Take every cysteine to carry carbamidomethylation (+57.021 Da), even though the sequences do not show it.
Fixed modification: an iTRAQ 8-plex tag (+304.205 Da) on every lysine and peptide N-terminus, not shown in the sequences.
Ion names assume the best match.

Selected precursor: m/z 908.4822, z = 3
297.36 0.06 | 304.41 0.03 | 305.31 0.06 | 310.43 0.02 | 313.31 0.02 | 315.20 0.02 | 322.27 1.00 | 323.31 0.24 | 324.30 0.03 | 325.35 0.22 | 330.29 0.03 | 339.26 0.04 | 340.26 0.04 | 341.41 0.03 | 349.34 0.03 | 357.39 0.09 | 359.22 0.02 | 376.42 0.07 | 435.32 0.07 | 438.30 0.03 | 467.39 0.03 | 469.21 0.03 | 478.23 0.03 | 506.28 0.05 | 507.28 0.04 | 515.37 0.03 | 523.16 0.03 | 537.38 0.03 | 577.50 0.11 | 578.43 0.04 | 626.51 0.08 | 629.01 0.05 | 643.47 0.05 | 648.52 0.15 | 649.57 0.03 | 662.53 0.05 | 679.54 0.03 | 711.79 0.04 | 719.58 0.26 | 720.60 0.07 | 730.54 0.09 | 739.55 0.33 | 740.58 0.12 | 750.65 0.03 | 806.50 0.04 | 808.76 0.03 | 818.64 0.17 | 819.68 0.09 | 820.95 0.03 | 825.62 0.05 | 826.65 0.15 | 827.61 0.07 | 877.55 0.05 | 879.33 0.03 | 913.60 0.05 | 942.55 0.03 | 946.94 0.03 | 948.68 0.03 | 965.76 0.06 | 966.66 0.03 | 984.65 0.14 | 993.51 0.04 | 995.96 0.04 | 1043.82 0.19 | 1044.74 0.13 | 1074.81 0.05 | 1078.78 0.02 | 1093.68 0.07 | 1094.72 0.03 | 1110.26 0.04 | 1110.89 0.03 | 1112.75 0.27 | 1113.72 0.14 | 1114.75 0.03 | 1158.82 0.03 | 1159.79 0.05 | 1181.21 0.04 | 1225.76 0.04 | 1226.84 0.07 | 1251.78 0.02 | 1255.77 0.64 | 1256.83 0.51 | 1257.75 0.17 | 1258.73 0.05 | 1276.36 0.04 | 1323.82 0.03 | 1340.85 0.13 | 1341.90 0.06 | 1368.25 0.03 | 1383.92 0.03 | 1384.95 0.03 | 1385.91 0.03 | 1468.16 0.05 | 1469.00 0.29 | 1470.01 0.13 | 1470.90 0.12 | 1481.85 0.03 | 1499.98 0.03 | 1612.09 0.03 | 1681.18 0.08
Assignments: 322.27 = y2 +FR | 435.32 = y3 +I | 577.50 = y5 +AA | 648.52 = y6 +A | 719.58 = y7 +A | 818.64 = y8 +V | 1043.82 = y11 +PGA | 1158.82 = y12 +D | 1255.77 = y13 +P | 1383.92 = y14 +Q | 1612.09 = y16 +LD | 376.42 = b1 +A | 626.51 = b3 +SY | 739.55 = b4 +I | 826.65 = b5 +S | 913.60 = b6 +S | 984.65 = b7 +A | 1112.75 = b8 +Q | 1225.76 = b9 +L | 1340.85 = b10 +D | 1469.00 = b11 +Q | 305.31 = y2-NH3 | 1323.82 = b10-NH3 | 578.43 = y5 iso1 | 649.57 = y6 iso1 | 720.60 = y7 iso1 | 740.58 = b4 iso1 | 819.68 = y8 iso1 | 827.61 = b5 iso1 | 1044.74 = y11 iso1 | 1113.72 = b8 iso1 | 1256.83 = y13 iso1 | 1341.90 = b10 iso1 | 1384.95 = y14 iso1 | 1470.01 = b11 iso1
Best candidate: ASYISSAQLDQPDPGAVAAAAIFR (prob. 0.99)
Modifications: only the fixed ones | Error: +0.5 ppm | Explained intensity: 64% | Cleavages seen: 18 of 23 | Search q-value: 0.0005 | From protein: Triokinase/FMN cyclase (Tkfc, Q4KLZ6) | Protein positions: 544-567 | Residues whose order the peaks leave open: S2-Y3, P14-A16, F23-R24

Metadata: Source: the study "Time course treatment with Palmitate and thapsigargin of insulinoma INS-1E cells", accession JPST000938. The sample was prepared from Rattus rattus. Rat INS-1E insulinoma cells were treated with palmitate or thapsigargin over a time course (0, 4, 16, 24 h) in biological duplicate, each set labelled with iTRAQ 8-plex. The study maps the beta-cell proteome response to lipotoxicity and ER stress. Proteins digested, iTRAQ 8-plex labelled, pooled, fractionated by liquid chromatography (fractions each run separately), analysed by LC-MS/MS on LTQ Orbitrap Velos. The sample: material: INS-1E insulinoma cells; strain: INS-1E. The proteins underwent trypsin digestion. Fragmentation by CID; spectra measured on LTQ Orbitrap Velos. Fragment masses are of low resolution, good to about 0.5 m/z.